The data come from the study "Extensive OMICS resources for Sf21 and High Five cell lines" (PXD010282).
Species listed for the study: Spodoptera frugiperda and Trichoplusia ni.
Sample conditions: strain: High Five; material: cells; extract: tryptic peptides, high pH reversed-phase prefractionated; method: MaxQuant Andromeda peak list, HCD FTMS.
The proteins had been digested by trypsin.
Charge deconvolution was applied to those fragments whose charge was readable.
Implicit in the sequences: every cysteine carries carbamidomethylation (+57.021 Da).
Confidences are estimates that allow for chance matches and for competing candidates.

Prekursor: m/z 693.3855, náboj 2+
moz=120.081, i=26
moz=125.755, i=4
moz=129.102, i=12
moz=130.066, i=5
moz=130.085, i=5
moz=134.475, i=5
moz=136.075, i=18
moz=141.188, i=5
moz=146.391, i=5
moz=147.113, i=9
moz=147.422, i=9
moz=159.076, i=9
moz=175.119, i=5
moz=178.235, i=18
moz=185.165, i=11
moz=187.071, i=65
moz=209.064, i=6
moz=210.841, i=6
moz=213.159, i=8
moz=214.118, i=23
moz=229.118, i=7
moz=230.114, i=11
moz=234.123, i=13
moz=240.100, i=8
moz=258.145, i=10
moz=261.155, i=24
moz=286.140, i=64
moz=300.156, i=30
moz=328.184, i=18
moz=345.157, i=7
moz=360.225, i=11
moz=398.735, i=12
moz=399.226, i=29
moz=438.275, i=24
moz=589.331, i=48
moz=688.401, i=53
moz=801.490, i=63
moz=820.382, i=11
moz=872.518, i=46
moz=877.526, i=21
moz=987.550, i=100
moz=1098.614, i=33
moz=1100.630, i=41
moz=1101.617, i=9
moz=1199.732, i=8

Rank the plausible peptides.
GEVLDAIVTQVNK
Confidence: secure, 99%
Close rivals: none found

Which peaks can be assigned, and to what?
y_1 at 147.11, y_2 at 261.16, y_3 at 360.23, y_5 at 589.33, y_6 at 688.40, y_7 at 801.49, y_8 at 872.52, y_9 at 987.55, y_10 at 1100.63, b_2 at 187.07, b_3 at 286.14, b_4 at 399.23, y_1-H2O at 129.10, y_1-NH3 at 130.09, a_2 at 159.08, a_3 at 258.15, internal VL-CO at 185.17, internal VL at 213.16, internal VN at 214.12, internal EV at 229.12, internal TQ at 230.11, internal LDA at 300.16

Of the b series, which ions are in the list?
b2, b3 and b4.

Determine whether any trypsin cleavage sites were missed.
Missed cleavages: none.

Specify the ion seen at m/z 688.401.
The ion y_6 accounts for m/z 688.401: the last 6 residues (VTQVNK), charge 1+.

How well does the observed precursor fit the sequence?
Since the calculated m/z is 693.3854, the error works out to +0.2 ppm.